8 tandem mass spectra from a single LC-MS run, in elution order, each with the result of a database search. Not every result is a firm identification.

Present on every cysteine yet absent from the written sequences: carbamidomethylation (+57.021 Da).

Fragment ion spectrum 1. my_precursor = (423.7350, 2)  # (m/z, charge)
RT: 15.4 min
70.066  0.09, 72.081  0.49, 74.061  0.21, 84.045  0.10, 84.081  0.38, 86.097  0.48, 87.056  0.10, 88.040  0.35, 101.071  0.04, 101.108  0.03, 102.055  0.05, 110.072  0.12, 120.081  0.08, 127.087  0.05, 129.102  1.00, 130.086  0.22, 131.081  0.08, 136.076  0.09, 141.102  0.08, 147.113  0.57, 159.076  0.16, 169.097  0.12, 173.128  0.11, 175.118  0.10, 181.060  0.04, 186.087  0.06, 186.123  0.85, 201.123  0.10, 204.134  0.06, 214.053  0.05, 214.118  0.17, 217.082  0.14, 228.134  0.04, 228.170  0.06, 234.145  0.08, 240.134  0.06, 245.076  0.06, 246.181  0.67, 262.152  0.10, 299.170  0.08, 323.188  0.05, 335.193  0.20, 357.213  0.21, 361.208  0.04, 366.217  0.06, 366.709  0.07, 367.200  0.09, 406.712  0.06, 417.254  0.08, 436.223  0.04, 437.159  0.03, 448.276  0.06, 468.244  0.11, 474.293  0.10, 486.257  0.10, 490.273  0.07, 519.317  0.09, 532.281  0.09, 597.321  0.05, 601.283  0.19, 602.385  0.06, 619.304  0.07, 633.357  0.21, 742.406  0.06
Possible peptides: {"DEKLDVK": 0.90}
Calculated monoisotopic mass: 845.4494 Da
Backbone bonds with an ion: 6 of 6
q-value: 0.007
Species: Nasonia vitripennis
Matched peaks: y1 147.113, y2 246.181, y3 361.208, y4 474.293, y5 602.385, y6++ 366.217, b2 245.076, b4 486.257, b5 601.283, y1-H2O 129.102, y1-NH3 130.086, y2-H2O 228.170, y6-H2O++ 357.213, b4-H2O 468.244, a1 88.040, a2 217.082, imm. V 72.081, imm. E-H2O 84.045, imm. K-NH3 84.081, imm. L/I 86.097, imm. K 101.108, imm. E 102.055

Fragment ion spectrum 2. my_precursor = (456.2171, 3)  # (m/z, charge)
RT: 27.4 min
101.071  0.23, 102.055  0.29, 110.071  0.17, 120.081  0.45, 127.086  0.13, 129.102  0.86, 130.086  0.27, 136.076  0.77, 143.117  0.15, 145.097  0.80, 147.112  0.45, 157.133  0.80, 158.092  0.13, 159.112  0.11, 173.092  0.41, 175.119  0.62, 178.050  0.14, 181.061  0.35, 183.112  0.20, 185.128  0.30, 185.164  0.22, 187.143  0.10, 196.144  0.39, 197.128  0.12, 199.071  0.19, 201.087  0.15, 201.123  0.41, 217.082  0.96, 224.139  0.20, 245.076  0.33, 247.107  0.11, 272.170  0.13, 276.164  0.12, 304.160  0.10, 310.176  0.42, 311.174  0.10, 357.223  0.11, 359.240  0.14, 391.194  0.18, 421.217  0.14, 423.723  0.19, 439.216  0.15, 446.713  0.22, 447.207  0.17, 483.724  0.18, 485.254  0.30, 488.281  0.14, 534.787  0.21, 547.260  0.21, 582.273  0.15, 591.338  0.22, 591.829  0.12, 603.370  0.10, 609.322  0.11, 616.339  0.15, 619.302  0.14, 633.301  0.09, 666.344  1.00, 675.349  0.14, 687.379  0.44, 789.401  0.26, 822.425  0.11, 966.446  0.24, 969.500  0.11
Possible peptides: unknown

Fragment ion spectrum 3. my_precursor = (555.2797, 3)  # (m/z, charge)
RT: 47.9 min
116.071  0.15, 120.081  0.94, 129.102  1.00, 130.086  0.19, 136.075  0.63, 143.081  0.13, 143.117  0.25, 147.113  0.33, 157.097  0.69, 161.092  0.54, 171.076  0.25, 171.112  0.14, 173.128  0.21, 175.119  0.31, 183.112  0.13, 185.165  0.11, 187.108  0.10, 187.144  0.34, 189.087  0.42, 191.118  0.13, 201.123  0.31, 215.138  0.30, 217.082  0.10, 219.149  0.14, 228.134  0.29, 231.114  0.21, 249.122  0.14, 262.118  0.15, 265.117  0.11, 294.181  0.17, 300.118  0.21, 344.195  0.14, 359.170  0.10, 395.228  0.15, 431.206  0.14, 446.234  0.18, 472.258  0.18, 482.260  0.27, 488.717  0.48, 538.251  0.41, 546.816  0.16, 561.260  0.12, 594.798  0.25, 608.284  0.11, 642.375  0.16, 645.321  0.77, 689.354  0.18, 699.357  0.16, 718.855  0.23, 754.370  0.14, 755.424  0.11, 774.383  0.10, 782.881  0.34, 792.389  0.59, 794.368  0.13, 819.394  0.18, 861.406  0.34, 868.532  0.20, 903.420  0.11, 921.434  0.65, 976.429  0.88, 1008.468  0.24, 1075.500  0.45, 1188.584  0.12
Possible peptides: no confident match
Several fragments fit a peptide of similar m/z: TSEFYSTFK/2 at m/z 555.26, with y1 147.113, b2 189.087, y2 294.181, y3 395.228, y4 482.260, y5 645.321, y6 792.389, y7 921.434, y8 1008.468

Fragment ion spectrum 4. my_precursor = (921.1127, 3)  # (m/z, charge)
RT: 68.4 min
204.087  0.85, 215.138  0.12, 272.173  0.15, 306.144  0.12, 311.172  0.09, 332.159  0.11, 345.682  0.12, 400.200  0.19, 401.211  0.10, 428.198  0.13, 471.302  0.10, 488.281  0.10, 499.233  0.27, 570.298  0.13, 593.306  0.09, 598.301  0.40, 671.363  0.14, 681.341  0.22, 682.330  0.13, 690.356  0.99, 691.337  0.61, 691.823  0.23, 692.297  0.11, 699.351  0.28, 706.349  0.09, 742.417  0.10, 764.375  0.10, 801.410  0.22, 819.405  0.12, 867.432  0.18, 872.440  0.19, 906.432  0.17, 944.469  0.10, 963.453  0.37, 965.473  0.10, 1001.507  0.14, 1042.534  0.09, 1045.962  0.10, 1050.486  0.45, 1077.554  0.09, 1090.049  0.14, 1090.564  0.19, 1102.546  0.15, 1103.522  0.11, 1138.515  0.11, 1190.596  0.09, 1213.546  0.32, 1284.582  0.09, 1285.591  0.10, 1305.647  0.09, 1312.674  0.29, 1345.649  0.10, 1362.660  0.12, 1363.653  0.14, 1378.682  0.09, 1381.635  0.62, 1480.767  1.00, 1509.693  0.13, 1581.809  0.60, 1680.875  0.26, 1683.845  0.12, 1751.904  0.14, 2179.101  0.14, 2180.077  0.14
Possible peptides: none found

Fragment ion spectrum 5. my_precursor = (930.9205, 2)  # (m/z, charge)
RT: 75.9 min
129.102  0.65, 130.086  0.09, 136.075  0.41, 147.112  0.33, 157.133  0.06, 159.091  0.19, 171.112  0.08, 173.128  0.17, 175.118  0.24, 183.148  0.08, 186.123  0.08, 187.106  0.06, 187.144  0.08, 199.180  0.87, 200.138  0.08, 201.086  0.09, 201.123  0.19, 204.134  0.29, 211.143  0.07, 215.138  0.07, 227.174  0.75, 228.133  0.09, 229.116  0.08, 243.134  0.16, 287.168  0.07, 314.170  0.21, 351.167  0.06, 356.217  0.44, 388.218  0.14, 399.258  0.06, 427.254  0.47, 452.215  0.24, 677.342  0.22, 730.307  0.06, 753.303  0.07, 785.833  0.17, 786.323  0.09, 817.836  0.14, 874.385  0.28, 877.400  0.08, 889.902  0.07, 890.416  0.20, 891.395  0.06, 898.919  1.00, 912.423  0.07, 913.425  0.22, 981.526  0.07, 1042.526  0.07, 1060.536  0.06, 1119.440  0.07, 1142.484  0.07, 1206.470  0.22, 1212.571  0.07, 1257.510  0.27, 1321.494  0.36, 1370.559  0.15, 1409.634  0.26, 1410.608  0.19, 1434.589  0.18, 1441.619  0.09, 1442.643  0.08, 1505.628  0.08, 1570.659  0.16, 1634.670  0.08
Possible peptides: none found

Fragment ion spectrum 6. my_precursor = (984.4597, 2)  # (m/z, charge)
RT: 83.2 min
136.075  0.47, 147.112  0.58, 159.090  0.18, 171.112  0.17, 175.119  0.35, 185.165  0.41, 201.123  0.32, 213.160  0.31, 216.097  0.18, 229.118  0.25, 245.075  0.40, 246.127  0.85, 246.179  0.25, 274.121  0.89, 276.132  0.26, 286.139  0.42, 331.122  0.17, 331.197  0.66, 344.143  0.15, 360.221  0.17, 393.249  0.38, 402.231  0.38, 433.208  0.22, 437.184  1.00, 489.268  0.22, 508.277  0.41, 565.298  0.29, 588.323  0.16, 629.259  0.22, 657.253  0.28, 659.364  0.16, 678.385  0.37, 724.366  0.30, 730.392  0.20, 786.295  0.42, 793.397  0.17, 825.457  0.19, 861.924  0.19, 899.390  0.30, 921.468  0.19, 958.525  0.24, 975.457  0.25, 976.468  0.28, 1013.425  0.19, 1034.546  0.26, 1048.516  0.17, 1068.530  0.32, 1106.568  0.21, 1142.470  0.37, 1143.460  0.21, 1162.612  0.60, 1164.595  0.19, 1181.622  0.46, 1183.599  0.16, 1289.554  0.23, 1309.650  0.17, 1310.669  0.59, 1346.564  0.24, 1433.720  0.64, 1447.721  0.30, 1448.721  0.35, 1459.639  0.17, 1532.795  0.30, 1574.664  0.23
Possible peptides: unknown

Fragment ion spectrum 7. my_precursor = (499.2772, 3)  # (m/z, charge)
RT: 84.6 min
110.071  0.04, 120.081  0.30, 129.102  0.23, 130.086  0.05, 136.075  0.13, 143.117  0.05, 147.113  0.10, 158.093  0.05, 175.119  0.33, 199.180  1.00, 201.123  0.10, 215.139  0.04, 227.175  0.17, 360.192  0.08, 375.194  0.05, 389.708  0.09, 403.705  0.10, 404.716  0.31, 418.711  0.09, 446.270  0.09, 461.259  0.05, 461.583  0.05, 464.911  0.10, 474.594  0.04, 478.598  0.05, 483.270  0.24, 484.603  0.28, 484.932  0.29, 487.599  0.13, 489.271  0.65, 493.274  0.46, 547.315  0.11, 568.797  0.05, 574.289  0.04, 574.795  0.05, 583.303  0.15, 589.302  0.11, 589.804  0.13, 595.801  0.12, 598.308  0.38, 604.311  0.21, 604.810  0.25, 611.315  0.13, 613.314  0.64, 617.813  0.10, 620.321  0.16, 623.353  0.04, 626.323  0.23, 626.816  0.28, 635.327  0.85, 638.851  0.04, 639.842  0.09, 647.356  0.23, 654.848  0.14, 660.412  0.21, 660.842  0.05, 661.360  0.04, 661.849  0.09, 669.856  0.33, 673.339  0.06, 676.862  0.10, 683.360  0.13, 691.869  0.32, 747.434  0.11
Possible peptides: unassigned

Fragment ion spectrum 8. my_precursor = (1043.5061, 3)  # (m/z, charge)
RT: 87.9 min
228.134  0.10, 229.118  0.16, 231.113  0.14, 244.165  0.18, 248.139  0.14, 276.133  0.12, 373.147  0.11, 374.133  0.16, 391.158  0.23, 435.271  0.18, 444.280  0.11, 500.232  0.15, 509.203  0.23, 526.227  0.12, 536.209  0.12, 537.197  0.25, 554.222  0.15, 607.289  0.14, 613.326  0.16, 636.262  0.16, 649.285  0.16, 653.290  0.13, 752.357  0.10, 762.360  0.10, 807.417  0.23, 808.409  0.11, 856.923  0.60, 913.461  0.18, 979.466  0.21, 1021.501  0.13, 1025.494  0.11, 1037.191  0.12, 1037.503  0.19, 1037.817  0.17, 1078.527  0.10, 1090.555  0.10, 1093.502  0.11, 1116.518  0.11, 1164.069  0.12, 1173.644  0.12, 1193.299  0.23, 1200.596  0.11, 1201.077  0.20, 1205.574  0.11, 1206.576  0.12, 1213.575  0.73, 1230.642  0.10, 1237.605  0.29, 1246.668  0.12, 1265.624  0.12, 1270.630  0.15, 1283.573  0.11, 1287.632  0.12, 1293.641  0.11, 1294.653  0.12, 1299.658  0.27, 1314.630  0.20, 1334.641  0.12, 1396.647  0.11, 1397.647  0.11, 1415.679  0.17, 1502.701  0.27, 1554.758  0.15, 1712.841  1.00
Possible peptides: unknown

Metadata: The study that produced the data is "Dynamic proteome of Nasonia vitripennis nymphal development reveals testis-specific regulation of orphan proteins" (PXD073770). The sample was obtained from Nasonia vitripennis. Proteolysis was carried out with trypsin. Measurements were performed with Q Exactive HF as the instrument.